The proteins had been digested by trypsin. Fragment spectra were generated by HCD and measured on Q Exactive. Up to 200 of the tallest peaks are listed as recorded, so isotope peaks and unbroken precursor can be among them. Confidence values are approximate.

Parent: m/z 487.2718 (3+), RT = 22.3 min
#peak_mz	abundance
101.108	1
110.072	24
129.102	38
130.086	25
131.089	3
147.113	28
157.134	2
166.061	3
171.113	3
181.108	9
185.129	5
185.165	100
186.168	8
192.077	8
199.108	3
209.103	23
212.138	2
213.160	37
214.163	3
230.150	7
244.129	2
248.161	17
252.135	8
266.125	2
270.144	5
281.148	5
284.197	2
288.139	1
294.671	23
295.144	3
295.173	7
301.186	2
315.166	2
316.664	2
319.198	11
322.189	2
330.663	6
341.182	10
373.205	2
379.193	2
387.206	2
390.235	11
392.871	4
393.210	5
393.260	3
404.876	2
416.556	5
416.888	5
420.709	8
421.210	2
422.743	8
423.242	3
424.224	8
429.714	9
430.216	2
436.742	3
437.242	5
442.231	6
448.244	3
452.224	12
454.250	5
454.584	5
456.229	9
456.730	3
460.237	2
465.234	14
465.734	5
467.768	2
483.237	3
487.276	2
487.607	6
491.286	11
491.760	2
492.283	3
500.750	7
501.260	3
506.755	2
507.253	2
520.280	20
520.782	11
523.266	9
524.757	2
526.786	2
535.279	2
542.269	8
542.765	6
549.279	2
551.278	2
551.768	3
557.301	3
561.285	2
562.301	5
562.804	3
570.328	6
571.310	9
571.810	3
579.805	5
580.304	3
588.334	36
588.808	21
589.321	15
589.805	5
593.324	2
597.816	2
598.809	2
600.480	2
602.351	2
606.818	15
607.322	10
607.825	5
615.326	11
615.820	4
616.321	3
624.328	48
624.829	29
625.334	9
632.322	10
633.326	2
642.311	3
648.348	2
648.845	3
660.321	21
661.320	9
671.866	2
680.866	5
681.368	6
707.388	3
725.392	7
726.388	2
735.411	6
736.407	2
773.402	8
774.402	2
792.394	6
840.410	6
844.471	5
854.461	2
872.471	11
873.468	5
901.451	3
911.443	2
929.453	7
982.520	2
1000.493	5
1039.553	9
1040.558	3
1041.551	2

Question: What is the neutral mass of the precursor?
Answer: By the relation M = (m/z − 1.00728) × 3, M is 1458.794 Da.

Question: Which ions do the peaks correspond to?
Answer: 147.113: y1 +K, 248.161: y2 +T, 319.198: y3 +A, 390.235: y4 +A, 491.286: y5 +T, 588.334: y6 +P, 294.671: y6++, 725.392: y7 +H, 840.410: y8 +D, 420.709: y8++, 982.520: y9 +K(me), 1039.553: y10 +G, 520.280: y10++, 588.808: y11++ +H, 624.328: y12++ +A, 416.556: y12+++, 680.866: y13++ +I, 454.250: y13+++, 213.160: b2 +VI, 284.197: b3 +A, 735.411: b7, 872.471: b8 +H, 436.742: b8++, 571.310: b11++ +PTA, 129.102: y1-H2O, 130.086: y1-NH3, 230.150: y2-H2O, 301.186: y3-H2O, 373.205: y4-NH3, 570.328: y6-H2O, 707.388: y7-H2O, 579.805: y11-H2O++, 615.326: y12-H2O++, 615.820: y12-NH3++, 671.866: y13-H2O++, 854.461: b8-H2O, 526.786: b10-H2O++, 562.301: b11-H2O++, 597.816: b12-H2O++, 648.348: b13-H2O++, 648.845: b13-NH3++, 185.165: a2, 157.134: internal-IA-CO, 171.113: internal-PT-CO, 181.108: internal-AH-CO, 185.129: internal-IA, 199.108: internal-PT, 209.103: internal-AH, 244.129: internal-TAA, 252.135: internal-PTA-H2O, 266.125: internal-AHG, 270.144: internal-PTA, 315.166: internal-GK(me)D, 322.189: internal-IAH, 341.182: internal-PTAA, 442.231: internal-PTAAT, 452.224: internal-HGK(me)D, 101.108: imm. K, 110.072: imm. H, 131.089: y1-NH3 iso1, 186.168: a2 iso1, 214.163: b2 iso1, 295.173: y6++ iso1, 416.888: y12+++ iso1, 421.210: y8++ iso1, 454.584: y13+++ iso1, 520.782: y10++ iso1, 562.804: b11-H2O++ iso1, 571.810: b11++ iso1, 580.304: y11-H2O++ iso1, 616.321: y12-NH3++ iso1, 624.829: y12++ iso1, 625.334: y12++ iso2, 681.368: y13++ iso1, 873.468: b8 iso1, 1040.558: y10 iso1

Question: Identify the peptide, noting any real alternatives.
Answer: VIAHGK(me)DHPTAATK, highly likely